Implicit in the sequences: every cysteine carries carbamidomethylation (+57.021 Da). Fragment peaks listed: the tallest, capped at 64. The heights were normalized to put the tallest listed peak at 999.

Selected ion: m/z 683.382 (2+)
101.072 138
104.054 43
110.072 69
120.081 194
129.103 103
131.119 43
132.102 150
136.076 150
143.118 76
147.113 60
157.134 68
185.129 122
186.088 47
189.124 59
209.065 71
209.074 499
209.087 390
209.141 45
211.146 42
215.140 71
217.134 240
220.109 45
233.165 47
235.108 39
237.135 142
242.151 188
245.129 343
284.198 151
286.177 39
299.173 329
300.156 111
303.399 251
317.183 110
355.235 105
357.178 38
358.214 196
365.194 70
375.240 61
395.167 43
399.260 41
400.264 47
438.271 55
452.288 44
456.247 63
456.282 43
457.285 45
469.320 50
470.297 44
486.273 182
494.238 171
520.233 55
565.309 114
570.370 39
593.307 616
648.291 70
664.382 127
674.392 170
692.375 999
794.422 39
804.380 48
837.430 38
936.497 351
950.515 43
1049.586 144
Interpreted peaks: 132.102 (y1) | 189.124 (y2) | 317.183 (y3) | 674.392 (y6) | 237.135 (b2) | 365.194 (b4) | 494.238 (b5) | 593.307 (b6) | 692.375 (b7) | 936.497 (b9) | 1049.586 (b10) | 299.173 (y3-H2O) | 300.156 (y3-NH3) | 209.141 (a2) | 565.309 (a6) | 664.382 (a7) | 357.178 (internal GAEV) | 358.214 (internal PFL) | 395.167 (internal HGAE) | 457.285 (internal VPFL) | 486.273 (internal PFLQ) | 101.072 (Imm-Q) | 110.072 (Imm-H) | 120.081 (Imm-F)
Best match: VHGAEVVPFLQGL
Match confidence: confident, 99%
PTMs: none | Theoretical neutral mass: 1364.7452 Da | Share of listed intensity explained: 53% | Protein match: GH14121p (Dmel\CG8043, Q9VHN4) | Protein positions: 51-63 | Observed mass: 1364.749 Da | Cleavage: one end was not made by the enzyme | Stretches of unproven order: V1-H2, G3-A4, P8-F9

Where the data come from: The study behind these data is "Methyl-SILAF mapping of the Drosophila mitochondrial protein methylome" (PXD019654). The biological source of the sample is Drosophila melanogaster. Larvae grown on holidic food with light or isotope-labelled serine; total larval proteins reduced, alkylated, trypsin-digested, desalted on C18; LC-MS/MS on Q Exactive HF. Proteins were proteolysed with trypsin. Method used for fragmentation: HCD.